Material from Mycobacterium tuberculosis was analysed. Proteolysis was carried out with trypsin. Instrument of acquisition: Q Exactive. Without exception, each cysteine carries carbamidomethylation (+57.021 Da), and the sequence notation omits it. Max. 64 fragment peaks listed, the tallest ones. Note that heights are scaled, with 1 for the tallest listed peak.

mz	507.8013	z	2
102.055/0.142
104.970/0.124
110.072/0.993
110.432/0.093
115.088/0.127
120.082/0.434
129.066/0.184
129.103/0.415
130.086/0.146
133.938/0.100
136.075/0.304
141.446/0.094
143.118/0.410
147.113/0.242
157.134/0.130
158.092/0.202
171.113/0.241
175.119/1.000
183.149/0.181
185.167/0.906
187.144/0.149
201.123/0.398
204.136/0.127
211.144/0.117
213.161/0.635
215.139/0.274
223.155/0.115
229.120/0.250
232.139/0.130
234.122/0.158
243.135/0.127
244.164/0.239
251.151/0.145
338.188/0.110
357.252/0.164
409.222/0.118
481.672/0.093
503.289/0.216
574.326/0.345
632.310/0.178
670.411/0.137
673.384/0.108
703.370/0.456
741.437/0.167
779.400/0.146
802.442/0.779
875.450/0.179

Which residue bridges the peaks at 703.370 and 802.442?
Spacing 99.072 -> valine (V), residue mass 99.068.

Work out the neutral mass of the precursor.
A neutral mass of 1013.588 Da follows from (m/z − 1.00728) × 2.

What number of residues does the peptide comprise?
It contains 10 residues.

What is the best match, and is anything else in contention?
#1 VIVEAAISGR: confident

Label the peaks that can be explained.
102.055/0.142 [imm(E)]
104.970/0.124 [?]
110.072/0.993 [?]
110.432/0.093 [?]
115.088/0.127 [?]
120.082/0.434 [?]
129.066/0.184 [?]
129.103/0.415 [?]
130.086/0.146 [?]
133.938/0.100 [?]
136.075/0.304 [?]
141.446/0.094 [?]
143.118/0.410 [?]
147.113/0.242 [?]
157.134/0.130 [?]
158.092/0.202 [y1-NH3]
171.113/0.241 [?]
175.119/1.000 [y1]
183.149/0.181 [?]
185.167/0.906 [a2]
187.144/0.149 [?]
201.123/0.398 [?]
204.136/0.127 [?]
211.144/0.117 [?]
213.161/0.635 [b2]
215.139/0.274 [?]
223.155/0.115 [?]
229.120/0.250 [?]
232.139/0.130 [y2]
234.122/0.158 [?]
243.135/0.127 [?]
244.164/0.239 [?]
251.151/0.145 [?]
338.188/0.110 [?]
357.252/0.164 [?]
409.222/0.118 [?]
481.672/0.093 [?]
503.289/0.216 [y5]
574.326/0.345 [y6]
632.310/0.178 [?]
670.411/0.137 [?]
673.384/0.108 [?]
703.370/0.456 [y7]
741.437/0.167 [?]
779.400/0.146 [?]
802.442/0.779 [y8]
875.450/0.179 [?]

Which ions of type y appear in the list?
y1, y2, y5, y6, y7 and y8.

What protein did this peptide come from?
D-alanine--D-alanine ligase (ddl, P9WP31), residues 227 to 236.